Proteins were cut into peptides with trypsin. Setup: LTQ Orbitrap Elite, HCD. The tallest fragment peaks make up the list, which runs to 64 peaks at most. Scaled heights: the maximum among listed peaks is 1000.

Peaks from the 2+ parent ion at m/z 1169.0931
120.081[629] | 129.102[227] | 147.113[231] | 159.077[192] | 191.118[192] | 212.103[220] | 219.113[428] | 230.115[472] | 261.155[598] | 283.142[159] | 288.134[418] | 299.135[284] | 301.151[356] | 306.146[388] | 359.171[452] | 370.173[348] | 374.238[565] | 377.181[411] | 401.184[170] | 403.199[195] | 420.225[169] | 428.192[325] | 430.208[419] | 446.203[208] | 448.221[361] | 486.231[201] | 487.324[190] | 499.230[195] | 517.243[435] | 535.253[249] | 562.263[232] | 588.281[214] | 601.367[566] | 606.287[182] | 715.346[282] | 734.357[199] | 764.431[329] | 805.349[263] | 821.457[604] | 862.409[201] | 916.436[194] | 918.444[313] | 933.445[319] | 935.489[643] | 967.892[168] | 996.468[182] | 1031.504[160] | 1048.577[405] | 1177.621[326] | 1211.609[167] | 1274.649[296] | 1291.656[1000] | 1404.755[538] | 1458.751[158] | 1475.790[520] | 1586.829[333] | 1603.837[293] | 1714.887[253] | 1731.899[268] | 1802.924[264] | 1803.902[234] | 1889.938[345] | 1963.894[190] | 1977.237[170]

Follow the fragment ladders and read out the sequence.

From precursor m/z 1169.0931 and charge 2+, the neutral mass comes to 2336.172 Da.

y series, read from the C-terminus, starting from water plus a proton (19.018):
y1 147.113: +128.095 = K
y2 261.155: +114.042 = N
y3 374.238: +113.083 = L/I
y4 487.324: +113.086 = L/I
y5 601.367: +114.043 = N
y6 764.431: +163.064 = Y
y7 821.457: +57.026 = G
y8 935.489: +114.032 = N
y9 1048.577: +113.088 = L/I
y10 1177.621: +129.044 = E
y11 1291.656: +114.035 = N
y12 1404.755: +113.099 = L/I
y13 1475.790: +71.035 = A
y14 1603.837: +128.047 = Q
y15 1731.899: +128.062 = Q
y16 1802.924: +71.025 = A
y17 1889.938: +87.014 = S
Taking the last y ion from MH+ leaves 447.24 = a stretch of undetermined residues

b ions: N-terminus first, starting mass one proton (1.007):
b2 219.113: +218.106 = a gap (could be A + F, in either order)
b3 306.146: +87.033 = S
b4 377.181: +71.035 = A
b5 448.221: +71.040 = A
b6 535.253: +87.032 = S
b7 606.287: +71.034 = A
b8 734.357: +128.070 = Q
b9 862.409: +128.052 = Q
b10 933.445: +71.036 = A

So far the sequence reads [gap 218.106]SAASAQQALNELNGYNLLNK, with masses in place of the unread parts. Each L may be isoleucine.

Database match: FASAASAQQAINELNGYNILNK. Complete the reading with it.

218.106: FA, 218.106 by calculation
The peptide's calculated mass is 2336.176 Da.

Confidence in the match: almost certain
What each peak is:
y1 147.113
y2 261.155
y3 374.238
y4 487.324
y5 601.367
y6 764.431
y7 821.457
y8 935.489
y9 1048.577
y10 1177.621
y11 1291.656
y12 1404.755
y13 1475.790
y14 1603.837
y15 1731.899
y16 1802.924
y17 1889.938
b2 219.113
b3 306.146
b4 377.181
b5 448.221
b6 535.253
b7 606.287
b8 734.357
b9 862.409
b10 933.445
y1-H2O 129.102
y11-NH3 1274.649
y13-NH3 1458.751
y14-NH3 1586.829
y15-NH3 1714.887
b3-H2O 288.134
b4-H2O 359.171
b5-H2O 430.208
b6-H2O 517.243
b7-H2O 588.281
a2 191.118
a5 420.225
int AS 159.077
int ASA-H2O 212.103
int ASA 230.115
int ASAA 301.151
imm F 120.081